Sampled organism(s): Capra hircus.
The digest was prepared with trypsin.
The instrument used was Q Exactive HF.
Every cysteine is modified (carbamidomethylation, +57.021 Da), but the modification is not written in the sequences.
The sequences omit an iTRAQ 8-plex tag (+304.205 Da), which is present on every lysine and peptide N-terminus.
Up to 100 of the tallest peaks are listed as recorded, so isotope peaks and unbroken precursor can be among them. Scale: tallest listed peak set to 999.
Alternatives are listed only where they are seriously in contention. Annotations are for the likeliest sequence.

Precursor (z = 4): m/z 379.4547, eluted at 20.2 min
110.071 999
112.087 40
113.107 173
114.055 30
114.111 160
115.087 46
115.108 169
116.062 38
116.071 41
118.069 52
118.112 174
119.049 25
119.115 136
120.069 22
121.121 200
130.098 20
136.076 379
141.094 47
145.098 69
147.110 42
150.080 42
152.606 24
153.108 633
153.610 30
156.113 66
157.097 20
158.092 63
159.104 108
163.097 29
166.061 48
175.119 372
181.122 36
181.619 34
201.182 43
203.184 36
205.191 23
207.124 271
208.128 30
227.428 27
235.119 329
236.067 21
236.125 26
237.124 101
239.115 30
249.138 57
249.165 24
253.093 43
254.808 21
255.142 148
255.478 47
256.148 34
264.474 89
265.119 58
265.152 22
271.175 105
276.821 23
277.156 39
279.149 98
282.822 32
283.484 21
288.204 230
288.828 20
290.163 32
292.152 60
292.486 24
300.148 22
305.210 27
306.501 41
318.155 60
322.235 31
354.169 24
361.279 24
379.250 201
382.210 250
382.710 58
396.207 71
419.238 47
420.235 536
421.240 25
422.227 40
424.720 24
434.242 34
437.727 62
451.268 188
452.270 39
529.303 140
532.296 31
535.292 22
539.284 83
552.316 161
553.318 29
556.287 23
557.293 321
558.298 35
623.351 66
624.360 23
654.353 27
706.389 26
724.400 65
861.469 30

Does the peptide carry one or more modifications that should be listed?
Modifications to report: none.

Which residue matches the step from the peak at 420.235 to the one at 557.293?
With a residue mass of 137.059, histidine (H) matches the gap of 137.058.

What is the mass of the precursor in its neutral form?
By the relation M = (m/z − 1.00728) × 4, M is 1513.790 Da.

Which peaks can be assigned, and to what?
y1 175.119, y2 288.204, y3 451.268, y4 552.316, y5 623.351, y6 724.400, y7 861.469, b1 420.235, b2 557.293, b2++ 279.149, b3 654.353, b4++ 396.207, b4+++ 264.474, y1-NH3 158.092, y2-NH3 271.175, y3-NH3 434.242, y4-NH3 535.292, y6-H2O 706.389, y7-H2O++ 422.227, b2-H2O 539.284, b5-H2O++ 437.727, a2 529.303, int HP-CO 207.124, int HP 235.119, int TY-CO 237.124, int HT 239.115, int TY 265.119, int YL 277.156, H immonium 110.071, R-NH3 immonium 112.087, Y immonium 136.076, cleaved tag 305.210, reporter 113.107, reporter 114.111, reporter 115.108, reporter 118.112, reporter 119.115, reporter 121.121, int HP-CO isotope 208.128, int HP isotope 236.125, b1 isotope 421.240, y3 isotope 452.270, y4 isotope 553.318, b2 isotope 558.298, y5 isotope 624.360

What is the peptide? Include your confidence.
DHPHTATYLR
Confidence in the match: 99%
Also possible: -

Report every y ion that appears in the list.
y1, y2, y3, y4, y5, y6 and y7.